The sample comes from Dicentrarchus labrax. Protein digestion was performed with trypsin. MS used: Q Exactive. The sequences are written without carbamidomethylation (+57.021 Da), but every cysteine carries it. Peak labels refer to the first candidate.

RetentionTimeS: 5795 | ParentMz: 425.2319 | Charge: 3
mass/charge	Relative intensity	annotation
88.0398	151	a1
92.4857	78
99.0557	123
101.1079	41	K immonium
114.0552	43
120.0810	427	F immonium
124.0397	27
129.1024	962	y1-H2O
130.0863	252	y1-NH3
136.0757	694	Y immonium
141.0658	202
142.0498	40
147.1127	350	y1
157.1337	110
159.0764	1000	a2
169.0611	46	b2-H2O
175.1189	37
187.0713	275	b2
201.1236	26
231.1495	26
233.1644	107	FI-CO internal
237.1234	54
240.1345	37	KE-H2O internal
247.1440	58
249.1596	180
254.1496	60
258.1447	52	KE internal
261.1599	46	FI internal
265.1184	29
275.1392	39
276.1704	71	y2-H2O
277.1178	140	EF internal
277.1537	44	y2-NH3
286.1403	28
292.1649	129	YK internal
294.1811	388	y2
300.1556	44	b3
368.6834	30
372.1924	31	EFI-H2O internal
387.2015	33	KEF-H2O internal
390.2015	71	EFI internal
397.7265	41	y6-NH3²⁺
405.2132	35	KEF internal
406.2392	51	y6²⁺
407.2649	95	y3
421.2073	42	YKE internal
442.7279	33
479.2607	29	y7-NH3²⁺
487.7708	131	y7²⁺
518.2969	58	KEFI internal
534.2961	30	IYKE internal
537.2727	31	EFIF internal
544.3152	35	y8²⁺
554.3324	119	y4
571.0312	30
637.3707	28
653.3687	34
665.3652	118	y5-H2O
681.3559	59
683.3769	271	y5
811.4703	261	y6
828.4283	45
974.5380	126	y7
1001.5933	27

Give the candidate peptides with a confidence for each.
DAIYKEFIFK - near certain, 99%

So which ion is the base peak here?
The annotation at m/z 159.0764 is a2, which stands for the first 2 residues (DA), charge 1+, minus CO.

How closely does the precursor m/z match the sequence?
The expected m/z is 425.2324, making the error -1.2 ppm.